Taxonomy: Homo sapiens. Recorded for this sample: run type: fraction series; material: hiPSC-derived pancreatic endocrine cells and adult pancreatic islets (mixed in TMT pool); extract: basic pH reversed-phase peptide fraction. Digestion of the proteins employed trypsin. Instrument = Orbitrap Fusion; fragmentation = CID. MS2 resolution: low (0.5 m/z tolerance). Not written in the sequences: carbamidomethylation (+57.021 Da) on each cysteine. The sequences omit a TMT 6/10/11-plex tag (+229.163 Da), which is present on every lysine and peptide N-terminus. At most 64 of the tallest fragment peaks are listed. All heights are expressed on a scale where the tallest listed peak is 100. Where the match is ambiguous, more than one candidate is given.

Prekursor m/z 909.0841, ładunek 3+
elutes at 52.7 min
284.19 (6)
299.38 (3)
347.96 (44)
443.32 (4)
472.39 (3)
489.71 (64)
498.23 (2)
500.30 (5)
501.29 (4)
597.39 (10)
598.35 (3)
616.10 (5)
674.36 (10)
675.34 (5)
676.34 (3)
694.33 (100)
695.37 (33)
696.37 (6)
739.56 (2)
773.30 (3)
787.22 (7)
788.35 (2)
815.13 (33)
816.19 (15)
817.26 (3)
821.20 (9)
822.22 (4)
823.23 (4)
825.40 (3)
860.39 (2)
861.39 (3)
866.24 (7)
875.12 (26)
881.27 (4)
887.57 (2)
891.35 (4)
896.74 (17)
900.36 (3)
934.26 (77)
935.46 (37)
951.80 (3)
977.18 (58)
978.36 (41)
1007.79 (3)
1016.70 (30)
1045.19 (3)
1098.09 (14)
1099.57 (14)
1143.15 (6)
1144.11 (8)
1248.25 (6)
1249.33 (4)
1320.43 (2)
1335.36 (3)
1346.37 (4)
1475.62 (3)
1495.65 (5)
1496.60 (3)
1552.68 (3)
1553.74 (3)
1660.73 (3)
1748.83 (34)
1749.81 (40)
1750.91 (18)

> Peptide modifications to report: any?
No reportable modification.

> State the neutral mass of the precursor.
M = (m/z − 1.00728) × 3 = 2724.230 Da.

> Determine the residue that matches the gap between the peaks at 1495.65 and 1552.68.
The peaks are 57.03 apart, matching glycine (G) with residue mass 57.02.

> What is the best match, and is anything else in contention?
  ACTSGDLPGCSCGPVPGEPPGPGNR, 0.99

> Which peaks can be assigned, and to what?
  500.30 y5
  597.39 y6
  694.33 y7
  347.96 y7^2+
  977.18 y10
  489.71 y10^2+
  896.74 y18^2+
  821.20 b6
  934.26 b7
  1248.25 b10
  1335.36 b11
  1495.65 b12
  1552.68 b13
  825.40 b14^2+
  1748.83 b15
  875.12 b15^2+
  951.80 b17^2+
  1016.70 b18^2+
  598.35 y6 isotope
  695.37 y7 isotope
  822.22 b6 isotope
  978.36 y10 isotope
  1249.33 b10 isotope
  1496.60 b12 isotope
  1553.74 b13 isotope
  1749.81 b15 isotope

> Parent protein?
Protein Wnt-11 (WNT11, O96014), residues 129 to 153.

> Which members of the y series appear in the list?
y5, y6, y7, y10 and y18.